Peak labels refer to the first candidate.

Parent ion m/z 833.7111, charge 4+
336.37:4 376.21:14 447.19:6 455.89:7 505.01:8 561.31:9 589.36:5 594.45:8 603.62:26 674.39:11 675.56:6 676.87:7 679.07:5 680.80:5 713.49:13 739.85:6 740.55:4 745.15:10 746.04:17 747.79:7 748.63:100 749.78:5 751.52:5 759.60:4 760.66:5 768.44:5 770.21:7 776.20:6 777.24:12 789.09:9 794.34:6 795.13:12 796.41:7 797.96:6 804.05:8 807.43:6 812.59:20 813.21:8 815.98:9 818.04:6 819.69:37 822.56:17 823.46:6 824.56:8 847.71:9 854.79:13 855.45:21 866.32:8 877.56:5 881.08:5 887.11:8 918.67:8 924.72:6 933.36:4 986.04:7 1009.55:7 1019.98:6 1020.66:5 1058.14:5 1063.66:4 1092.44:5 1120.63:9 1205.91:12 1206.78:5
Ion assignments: 376.21: y1 | 447.19: y2 | 561.31: y3 | 674.39: y4 | 748.63: y12^2 | 812.59: y13^2 | 847.71: y14^2 | 1120.63: y19^2 | 589.36: b3 | 777.24: b5 | 1092.44: b8 | 819.69: b13^2 | 854.79: b14^2 | 675.56: y4 isotope
Assignment: [+229.1629]-M[+15.9949]LVGMVDTIFADVAQPNQAQIVAINAK[+229.1629]
Certainty: 70%
Close rivals: [+229.1629]-MLVGM[+15.9949]VDTIFADVAQPNQAQIVAINAK[+229.1629], 20%
Localization is not certain.
Source protein: rRNA 2'-O-methyltransferase fibrillarin (PAPYR_3237, A0ABQ8UQ75)

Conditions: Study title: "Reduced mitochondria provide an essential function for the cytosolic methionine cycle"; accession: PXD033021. The sample was sourced from Paratrimastix pyriformis. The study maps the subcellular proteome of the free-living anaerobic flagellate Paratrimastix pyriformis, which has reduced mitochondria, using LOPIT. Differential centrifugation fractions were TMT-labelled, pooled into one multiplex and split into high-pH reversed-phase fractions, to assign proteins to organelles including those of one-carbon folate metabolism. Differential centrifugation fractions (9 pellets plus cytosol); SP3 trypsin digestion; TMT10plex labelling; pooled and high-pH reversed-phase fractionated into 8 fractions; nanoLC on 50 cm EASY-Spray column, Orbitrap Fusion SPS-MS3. Sample details: material: cells; tmt channels: differential centrifugation subcellular fractions (LOPIT). The peptides come from proteins digested with trypsin. Acquisition: CID on Orbitrap Fusion. MS2 resolution: low (0.5 m/z tolerance).